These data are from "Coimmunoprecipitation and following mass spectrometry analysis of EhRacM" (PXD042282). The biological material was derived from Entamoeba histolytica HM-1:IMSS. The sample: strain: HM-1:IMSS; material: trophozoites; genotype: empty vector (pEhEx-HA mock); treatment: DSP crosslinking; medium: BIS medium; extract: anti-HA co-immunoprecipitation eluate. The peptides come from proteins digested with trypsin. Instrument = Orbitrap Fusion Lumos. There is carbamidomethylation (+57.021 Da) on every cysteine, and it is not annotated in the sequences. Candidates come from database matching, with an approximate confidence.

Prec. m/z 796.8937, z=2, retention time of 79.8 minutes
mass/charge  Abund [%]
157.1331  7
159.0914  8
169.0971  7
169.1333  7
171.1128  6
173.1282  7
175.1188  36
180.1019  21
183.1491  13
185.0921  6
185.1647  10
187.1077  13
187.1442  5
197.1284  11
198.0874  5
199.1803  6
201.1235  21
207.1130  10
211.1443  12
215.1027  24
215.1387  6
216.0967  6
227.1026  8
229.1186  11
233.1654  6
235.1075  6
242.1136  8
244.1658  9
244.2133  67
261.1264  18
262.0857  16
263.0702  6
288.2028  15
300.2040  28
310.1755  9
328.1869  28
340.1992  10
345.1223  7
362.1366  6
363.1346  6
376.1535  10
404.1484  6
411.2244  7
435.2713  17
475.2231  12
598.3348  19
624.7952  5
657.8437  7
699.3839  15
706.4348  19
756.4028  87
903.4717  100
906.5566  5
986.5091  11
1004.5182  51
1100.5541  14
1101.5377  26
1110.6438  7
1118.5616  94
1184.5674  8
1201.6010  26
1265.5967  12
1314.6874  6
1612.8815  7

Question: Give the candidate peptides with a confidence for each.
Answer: VDLM[+15.9949]NTFGTYFLR
Probability: 0.99

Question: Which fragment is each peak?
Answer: 175.1188 y1, 187.1077 a2, 198.0874 NT-H2O internal, 201.1235 DL-CO internal, 215.1027 b2, 216.0967 NT internal, 229.1186 DL internal, 261.1264 LM[+15.9949] internal, 262.0857 M[+15.9949]N internal, 288.2028 y2, 310.1755 b3-H2O, 328.1869 b3, 345.1223 M[+15.9949]NT-H2O internal, 363.1346 M[+15.9949]NT internal, 376.1535 DLM[+15.9949] internal, 411.2244 b4-CH4SO, 435.2713 y3, 475.2231 b4, 598.3348 y4, 624.7952 y10-NH3^2+, 699.3839 y5, 756.4028 y6, 903.4717 y7, 986.5091 y8-H2O, 1004.5182 y8, 1100.5541 y9-H2O, 1101.5377 y9-NH3, 1118.5616 y9, 1201.6010 y10-CH4SO, 1265.5967 y10, 1314.6874 y11-CH4SO

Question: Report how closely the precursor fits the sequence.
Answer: By calculation the m/z is 796.8925, which means an error of +1.5 ppm.

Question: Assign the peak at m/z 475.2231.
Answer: m/z 475.2231: b4, the first 4 residues (VDLM), charge 1+.